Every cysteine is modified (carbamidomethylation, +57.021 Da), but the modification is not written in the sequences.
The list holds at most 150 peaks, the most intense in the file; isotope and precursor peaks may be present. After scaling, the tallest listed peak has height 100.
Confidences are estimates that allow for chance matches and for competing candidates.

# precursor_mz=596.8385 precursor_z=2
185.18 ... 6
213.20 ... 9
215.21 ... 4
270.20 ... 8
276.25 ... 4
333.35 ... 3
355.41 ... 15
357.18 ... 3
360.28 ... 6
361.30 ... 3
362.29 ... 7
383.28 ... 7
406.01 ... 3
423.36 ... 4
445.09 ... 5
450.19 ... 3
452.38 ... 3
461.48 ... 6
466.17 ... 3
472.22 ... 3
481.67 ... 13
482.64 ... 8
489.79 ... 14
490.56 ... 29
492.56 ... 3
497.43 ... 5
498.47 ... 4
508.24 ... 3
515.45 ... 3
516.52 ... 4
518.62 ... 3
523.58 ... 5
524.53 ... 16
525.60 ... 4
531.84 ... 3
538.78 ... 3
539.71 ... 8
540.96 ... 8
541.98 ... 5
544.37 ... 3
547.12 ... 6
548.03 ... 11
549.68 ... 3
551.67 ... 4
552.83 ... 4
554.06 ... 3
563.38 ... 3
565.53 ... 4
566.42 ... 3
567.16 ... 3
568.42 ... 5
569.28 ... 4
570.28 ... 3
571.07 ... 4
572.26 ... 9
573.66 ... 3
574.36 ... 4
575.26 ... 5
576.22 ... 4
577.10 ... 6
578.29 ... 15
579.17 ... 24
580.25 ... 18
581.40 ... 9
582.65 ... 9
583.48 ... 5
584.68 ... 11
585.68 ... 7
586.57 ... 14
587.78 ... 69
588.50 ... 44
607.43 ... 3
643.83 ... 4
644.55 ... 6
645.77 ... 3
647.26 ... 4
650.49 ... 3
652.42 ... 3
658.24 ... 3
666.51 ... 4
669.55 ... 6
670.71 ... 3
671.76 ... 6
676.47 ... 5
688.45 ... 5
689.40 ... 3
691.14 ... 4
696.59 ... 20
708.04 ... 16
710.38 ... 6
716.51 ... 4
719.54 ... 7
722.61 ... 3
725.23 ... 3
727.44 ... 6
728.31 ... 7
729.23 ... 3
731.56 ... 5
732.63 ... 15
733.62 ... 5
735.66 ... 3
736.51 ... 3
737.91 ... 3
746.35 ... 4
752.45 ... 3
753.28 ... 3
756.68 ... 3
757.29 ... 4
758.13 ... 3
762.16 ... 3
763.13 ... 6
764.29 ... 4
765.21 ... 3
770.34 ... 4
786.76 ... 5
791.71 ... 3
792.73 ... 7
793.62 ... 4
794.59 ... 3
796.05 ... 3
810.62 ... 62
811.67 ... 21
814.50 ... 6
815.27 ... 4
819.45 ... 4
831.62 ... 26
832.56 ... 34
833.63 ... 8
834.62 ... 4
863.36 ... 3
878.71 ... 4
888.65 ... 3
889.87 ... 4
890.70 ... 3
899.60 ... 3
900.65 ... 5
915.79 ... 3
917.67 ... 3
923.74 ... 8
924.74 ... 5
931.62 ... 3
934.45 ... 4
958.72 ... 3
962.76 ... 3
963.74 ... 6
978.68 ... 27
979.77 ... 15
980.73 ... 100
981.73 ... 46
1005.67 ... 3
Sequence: VIGINTATFTR
ID confidence: near certain, 99%
Monoisotopic mass: 1191.6612 Da | Mass error: +1.1 ppm | Explained intensity: 32% | Bonds covered: 7 of 10 | Precursor neutral mass: 1191.662 Da | Order not fixed by the main ion series: V1-I2, T6-A7, T10-R11
What each peak is:
213.20	b(2)
270.20	b(3)
276.25	y(2)
355.41	a(4)
423.36	y(3)
497.43	b(5)
524.53	y(4)
525.60	y(4) isotope
587.78	precursor-18^2
669.55	b(7)
670.71	b(7) isotope
696.59	y(6)
810.62	y(7)
811.67	y(7) isotope
917.67	b(9)
980.73	y(9)
981.73	y(9) isotope

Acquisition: The sample was sourced from Selaginella moellendorffii. The sample: run type: fraction series; material: green tissue; extract: native protein extract, size exclusion chromatography; fraction: SEC fraction 30. Proteins were subjected to digestion with trypsin. Data were collected on Orbitrap Fusion Lumos. Fragment masses are of low resolution, good to about 0.5 m/z.